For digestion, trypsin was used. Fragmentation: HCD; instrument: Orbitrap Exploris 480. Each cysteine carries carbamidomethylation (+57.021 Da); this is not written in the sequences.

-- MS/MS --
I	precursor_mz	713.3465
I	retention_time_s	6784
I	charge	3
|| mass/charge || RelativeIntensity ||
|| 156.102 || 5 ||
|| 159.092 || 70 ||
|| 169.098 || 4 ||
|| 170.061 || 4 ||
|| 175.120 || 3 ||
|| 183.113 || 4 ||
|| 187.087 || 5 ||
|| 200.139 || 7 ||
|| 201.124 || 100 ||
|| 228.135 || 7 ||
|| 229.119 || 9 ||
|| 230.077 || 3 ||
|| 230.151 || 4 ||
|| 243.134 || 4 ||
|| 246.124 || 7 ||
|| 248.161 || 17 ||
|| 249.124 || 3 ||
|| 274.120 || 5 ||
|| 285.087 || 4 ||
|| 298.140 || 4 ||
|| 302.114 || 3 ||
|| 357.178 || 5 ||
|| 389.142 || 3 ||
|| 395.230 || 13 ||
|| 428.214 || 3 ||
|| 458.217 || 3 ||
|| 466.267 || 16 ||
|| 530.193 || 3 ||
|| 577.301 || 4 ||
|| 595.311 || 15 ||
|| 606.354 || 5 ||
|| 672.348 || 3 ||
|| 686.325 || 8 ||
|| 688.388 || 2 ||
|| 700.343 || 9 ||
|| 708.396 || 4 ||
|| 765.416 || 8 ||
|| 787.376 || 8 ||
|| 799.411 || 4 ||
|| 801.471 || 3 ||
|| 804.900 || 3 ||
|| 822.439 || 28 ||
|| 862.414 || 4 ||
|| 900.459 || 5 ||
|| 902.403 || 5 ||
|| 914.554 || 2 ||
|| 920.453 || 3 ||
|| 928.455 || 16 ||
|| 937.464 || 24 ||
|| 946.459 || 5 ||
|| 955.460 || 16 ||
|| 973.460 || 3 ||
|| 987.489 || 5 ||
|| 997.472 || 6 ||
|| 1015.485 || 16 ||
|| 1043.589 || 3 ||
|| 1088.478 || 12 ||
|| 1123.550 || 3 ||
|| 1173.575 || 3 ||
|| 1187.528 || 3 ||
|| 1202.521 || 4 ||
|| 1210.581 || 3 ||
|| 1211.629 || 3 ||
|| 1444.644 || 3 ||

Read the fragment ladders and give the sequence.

The neutral mass calculated from the precursor m/z 713.3465 and charge 3+ is 2137.018 Da.

y ladder as read from the C-terminus, with water plus a proton (19.018) as the base:
y2 248.161: +229.143 = a gap that fits K + T (order open)
y3 395.230: +147.069 = F
y4 466.267: +71.037 = A
y5 595.311: +129.044 = E
y6 708.396: +113.085 = L/I
y7 765.416: +57.020 = G
y8 822.439: +57.023 = G
y9 937.464: +115.025 = D
y10 1123.550: +186.086 = W
y11 1210.581: +87.031 = S
Gap between the last y ion and the whole peptide (MH+): 927.44 = a gap, not read here

b ladder as read from the N-terminus, with a proton (1.007) as the base:
b2 229.119: +228.112 = a gap that fits D + L/I, or E + V, or M + P (order open)
b(n) 686.325: +457.206 = a gap, not read here
b(n) 799.411: +113.086 = L/I
b(n) 928.455: +129.044 = E
b(n) 1015.485: +87.030 = S

Sequence with mass gaps: {228.112}{457.206}LESWDGGLEAF{229.143}. Read L as L or I.

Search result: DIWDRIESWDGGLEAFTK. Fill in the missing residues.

228.112 Da is DI, whose residues add up to 228.111.
457.206 Da is WDR, whose residues add up to 457.207.
229.143 Da is TK, whose residues add up to 229.143.
Peptide mass: 2137.012 Da (calculated).

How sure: firm, 99%
Annotated peaks: a2 (201.124); Imm-W (159.092); y8 (822.439); y9 (937.464); y2 (248.161); b7 (928.455); y16²⁺ (955.460); b8 (1015.485); y4 (466.267); y5 (595.311); y3 (395.230); b2 (229.119); y7 (765.416); b5 (686.325); internal-GGL (228.135); internal-SW-CO (246.124); b8-H2O (997.472); a7 (900.459); internal-GGLE (357.178); internal-SW (274.120); y16-H2O²⁺ (946.459); a8 (987.489); y15²⁺ (862.414); internal-IE (243.134); y6 (708.396); y2-H2O (230.151); y5-H2O (577.301); b6 (799.411); y11 (1210.581); internal-DGG (230.077); internal-WDR (458.217); internal-WD (302.114); internal-FT (249.124); y10 (1123.550); y14²⁺ (804.900)